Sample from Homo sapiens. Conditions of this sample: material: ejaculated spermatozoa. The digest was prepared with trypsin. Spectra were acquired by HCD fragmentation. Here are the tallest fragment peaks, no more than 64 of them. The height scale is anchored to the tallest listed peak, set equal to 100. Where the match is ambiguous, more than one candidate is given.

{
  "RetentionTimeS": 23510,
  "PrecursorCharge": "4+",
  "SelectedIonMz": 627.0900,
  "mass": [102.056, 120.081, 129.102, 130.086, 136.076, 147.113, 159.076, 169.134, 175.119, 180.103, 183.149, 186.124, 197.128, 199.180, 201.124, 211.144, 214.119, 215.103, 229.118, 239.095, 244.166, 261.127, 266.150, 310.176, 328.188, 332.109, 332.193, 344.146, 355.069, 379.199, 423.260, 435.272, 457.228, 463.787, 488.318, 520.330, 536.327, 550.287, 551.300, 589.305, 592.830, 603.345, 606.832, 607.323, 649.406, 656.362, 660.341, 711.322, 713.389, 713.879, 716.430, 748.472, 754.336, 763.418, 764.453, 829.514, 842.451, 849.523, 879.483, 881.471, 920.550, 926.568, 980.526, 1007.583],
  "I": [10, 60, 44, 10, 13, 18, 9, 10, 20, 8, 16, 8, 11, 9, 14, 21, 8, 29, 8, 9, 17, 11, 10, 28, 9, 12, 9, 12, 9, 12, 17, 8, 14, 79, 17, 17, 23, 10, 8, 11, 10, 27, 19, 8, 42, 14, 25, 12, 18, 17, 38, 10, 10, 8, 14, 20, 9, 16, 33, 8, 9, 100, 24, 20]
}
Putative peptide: KELDDKLEQLVN(+0.98)VTDDLLIYK
Posterior probability: 98%
Other possibilities: none found
Mods: deamidation on N12; Elemental formula: C112H185N25O39; Mass error: +1.9 ppm; Share of listed intensity explained: 29%; Bonds covered: 11 of 20; Protein: Tektin-1 (TEKT1, Q969V4); Protein positions: 75-95; Precursor neutral mass: 2504.331 Da
Ion assignments: E immonium = 102.056; y1-H2O = 129.102; y1-NH3 = 130.086; Y immonium = 136.076; y1 = 147.113; y2 = 310.176; internal-LVN(+0.98) = 328.188; internal-TDD = 332.109; internal-LDD = 344.146; y3 = 423.260; internal-DDLL = 457.228; b9 2+ = 550.287; y10-NH3 2+ = 589.305; b10 2+ = 606.832; b11 2+ = 656.362; b12 2+ = 713.879; b13 2+ = 763.418; y6 = 764.453; b7 = 842.451; y7 = 879.483; y8 = 980.526